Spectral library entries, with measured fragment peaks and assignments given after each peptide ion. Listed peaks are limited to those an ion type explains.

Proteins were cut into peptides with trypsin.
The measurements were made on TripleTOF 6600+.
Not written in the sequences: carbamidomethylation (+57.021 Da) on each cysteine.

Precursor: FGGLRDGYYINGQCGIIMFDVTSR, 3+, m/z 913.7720
- 968.491=100 y8
- 855.402=91 y7
- 1298.627=70 y11
- 1142.565=52 b10
- 724.354=35 y6
- 1029.477=35 b9
- 1256.630=30 b11
- 577.288=30 y5
- 1138.604=25 y10
- 331.144=22 int. CGI
- 1441.691=22 b13
- 1081.566=17 y9
- 515.246=13 b9(2+)
- 657.312=13 b12(2+)
- 704.831=13 y12-H2O(2+)
- 821.351=13 b15-NH3(2+)
- 1426.677=13 y12
- 1483.684=9 y13
- 363.199=9 y3
- 462.266=9 y4
- 531.298=9 b5
- 1413.684=9 a13
- 262.153=4 y2
Match confidence: secure, 99%

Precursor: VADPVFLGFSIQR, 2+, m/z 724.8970
- 967.536=100 y8
- 707.383=94 y6
- 820.461=70 y7
- 1163.658=57 y10
- 650.361=33 y5
- 286.138=33 b3
- 742.423=29 b7
- 482.260=22 b5
- 1278.687=20 y11
- 169.134=20 int. PV-CO
- 457.281=20 int. PVFL
- 629.326=18 b6
- 312.155=18 int. DPV
- 1066.620=16 y9
- 171.113=15 b2
- 143.116=13 a2
- 344.199=13 int. PVF
- 197.129=9 int. PV
- 459.225=9 int. DPVF
- 639.840=7 y11(2+)
- 416.259=7 y3
- 1274.683=7 b12
- 120.078=4 immonium F
- 213.085=4 int. DP
Match confidence: secure, 99%

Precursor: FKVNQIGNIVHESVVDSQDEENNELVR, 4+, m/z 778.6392
- 744.399=100 y6
- 873.441=96 y7
- 1779.944=84 b16
- 1117.511=67 y9
- 783.427=58 b14(2+)
- 832.952=57 b15(2+)
- 1002.484=56 y8
- 274.186=45 y2
- 774.927=42 b14-NH3(2+)
- 175.119=40 y1
- 1055.524=32 b19(2+)
- 387.271=29 y3
- 774.417=29 b14-H2O(2+)
- 1466.766=29 b13
- 1100.486=24 y9-NH3
- 2239.104=23 b20
- 855.439=23 y7-H2O
- 102.056=23 immonium E
- 933.985=22 b17(2+)
- 630.362=21 y5
- 617.344=19 b5
- 984.466=19 y8-H2O
- 730.412=16 b6
- 856.424=16 y7-NH3
- 244.093=13 int. QD
- 245.076=13 int. DE
- 331.123=13 int. DSQ
- 375.241=13 b3
- 516.314=13 y4
- 690.377=13 b12(2+)
- 925.491=13 b17-NH3(2+)
- 1046.530=13 b19-H2O(2+)
- 110.072=10 immonium H
- 203.067=10 int. DS
- 215.102=10 int. VD
- 216.098=10 int. SQ
- 227.067=10 int. DE-H2O
- 625.853=10 b11(2+)
- 1363.140=10 b24(2+)
Match confidence: probable, 95%

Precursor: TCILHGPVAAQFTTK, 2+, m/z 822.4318
- 1643.864=100 prec
- 1019.553=15 y10
- 1156.613=11 y11
- 625.315=7 b5
- 375.171=7 b3
- 962.535=7 y9
- 682.336=5 b6
- 578.808=5 y11(2+)
- 597.315=4 a5
- 1269.705=4 y12
- 262.082=3 b2
- 488.250=3 b4
- 1295.660=2 b12
- 496.270=2 y4
- 766.416=2 y7
- 695.369=2 y6
- 949.494=2 b9
- 1378.699=2 b13-H2O
- 248.159=1 y2
- 1148.589=1 b11
- 1396.689=1 b13
Match confidence: secure, 99%